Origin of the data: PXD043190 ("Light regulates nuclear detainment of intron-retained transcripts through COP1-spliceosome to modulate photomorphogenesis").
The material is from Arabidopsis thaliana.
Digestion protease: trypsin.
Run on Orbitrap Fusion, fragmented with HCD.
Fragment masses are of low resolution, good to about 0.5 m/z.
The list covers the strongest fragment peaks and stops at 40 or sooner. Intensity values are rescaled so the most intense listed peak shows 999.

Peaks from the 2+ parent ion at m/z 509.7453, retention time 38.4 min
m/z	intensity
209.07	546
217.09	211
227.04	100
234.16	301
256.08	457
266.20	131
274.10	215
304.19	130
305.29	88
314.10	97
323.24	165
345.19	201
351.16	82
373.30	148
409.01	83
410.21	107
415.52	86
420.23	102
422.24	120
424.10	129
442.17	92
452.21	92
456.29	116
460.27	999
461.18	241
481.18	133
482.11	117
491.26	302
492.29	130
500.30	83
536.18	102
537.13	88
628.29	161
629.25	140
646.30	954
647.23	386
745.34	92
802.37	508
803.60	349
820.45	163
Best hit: DTGVWPESK [near certain]
Calculated mass: 1017.4767 Da | Error: -0.7 ppm | Intensity explained: 57% | Bonds covered: 6 of 8 | Precursor neutral mass: 1017.476 Da | Cleavage: one end was not made by the enzyme | Order taken from the database: P6-E7, S8-K9
Ion assignments: b2 = 217.09; y2 = 234.16; b3-H2O = 256.08; b3 = 274.10; y3-H2O or a4 = 345.19; y6^2+ or b4 = 373.30; y8^2+ = 452.21; y4 = 460.27; y4 iso1 = 461.18; y5-H2O or a6 = 628.29; y5 = 646.30; y5 iso1 = 647.23; y6 = 745.34; y7 = 802.37